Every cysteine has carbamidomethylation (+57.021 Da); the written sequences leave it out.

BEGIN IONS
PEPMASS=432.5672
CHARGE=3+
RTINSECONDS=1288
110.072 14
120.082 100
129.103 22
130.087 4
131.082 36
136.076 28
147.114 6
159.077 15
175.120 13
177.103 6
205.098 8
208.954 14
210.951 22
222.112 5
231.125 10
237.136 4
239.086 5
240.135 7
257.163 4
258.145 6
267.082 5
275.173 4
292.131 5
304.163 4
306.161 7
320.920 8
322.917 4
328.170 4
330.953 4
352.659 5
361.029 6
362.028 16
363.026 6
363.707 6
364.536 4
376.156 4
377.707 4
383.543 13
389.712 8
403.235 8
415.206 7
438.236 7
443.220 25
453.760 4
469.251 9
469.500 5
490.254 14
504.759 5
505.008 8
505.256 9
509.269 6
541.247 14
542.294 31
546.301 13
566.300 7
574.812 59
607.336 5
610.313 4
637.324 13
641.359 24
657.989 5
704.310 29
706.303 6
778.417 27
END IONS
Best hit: FGGQKHVVHMR
ID confidence: 0.99
Modified residues: none
Formula: C57H90N20O13S
Backbone bonds with an ion: 9 of 10
Protein: Disintegrin and metalloproteinase domain-containing protein 21 (ADAM21, Q9UKJ8)
Position in protein: 67-77
Organism: Homo sapiens
Neutral mass: 1294.680 Da
Order not fixed by the main ion series: G3-Q4
Marked peaks:
imm. H 110.072
imm. F 120.082
y1 175.120
a2 177.103
b2 205.098
y3++ 222.112
int(HV) 237.136
int(QK) 257.163
y2 306.161
b6++ 328.170
y9+++ 364.536
b7++ 377.707
y10+++ 383.543
y6++ 389.712
y3 443.220
y7++ 453.760
y4 542.294
y9++ 546.301
y10-NH3++ 566.300
y10++ 574.812
b6-H2O 637.324
y5 641.359
y6 778.417

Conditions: Sample: Homo sapiens. Digest: trypsin. Tandem mass spectra were obtained by HCD.